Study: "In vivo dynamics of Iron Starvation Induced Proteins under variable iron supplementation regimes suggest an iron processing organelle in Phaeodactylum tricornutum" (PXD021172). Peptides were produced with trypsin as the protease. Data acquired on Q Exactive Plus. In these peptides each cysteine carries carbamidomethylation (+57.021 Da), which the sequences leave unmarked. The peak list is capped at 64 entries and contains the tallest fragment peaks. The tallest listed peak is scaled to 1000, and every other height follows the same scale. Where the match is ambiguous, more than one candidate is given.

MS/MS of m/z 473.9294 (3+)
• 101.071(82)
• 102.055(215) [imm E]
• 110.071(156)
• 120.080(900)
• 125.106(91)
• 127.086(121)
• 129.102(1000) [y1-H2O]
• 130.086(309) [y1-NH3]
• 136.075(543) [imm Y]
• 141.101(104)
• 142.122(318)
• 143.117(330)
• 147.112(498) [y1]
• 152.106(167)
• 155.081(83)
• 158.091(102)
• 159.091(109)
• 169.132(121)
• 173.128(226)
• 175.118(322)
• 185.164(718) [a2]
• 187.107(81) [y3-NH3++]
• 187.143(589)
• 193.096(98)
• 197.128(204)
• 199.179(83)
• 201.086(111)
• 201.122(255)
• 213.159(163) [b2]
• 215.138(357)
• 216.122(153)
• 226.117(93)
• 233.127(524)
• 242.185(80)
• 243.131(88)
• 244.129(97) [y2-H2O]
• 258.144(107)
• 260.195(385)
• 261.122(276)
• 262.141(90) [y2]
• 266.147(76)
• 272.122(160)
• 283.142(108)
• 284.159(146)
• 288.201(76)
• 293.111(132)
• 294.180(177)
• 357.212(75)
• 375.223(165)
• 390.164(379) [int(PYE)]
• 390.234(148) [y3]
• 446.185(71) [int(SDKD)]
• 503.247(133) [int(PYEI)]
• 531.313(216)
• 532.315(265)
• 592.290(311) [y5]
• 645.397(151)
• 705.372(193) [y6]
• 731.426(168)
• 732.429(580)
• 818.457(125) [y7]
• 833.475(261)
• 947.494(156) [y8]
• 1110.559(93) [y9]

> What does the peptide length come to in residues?
Number of residues: 12.

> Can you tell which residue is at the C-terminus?
Lysine [K].

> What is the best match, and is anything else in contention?
1) LVPYEIISDKDK (prob. 99%)

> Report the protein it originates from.
BiP (Q41074), residues 117 to 128.

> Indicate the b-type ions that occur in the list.
b2.

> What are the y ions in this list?
y1, y2, y3, y5, y6, y7, y8 and y9.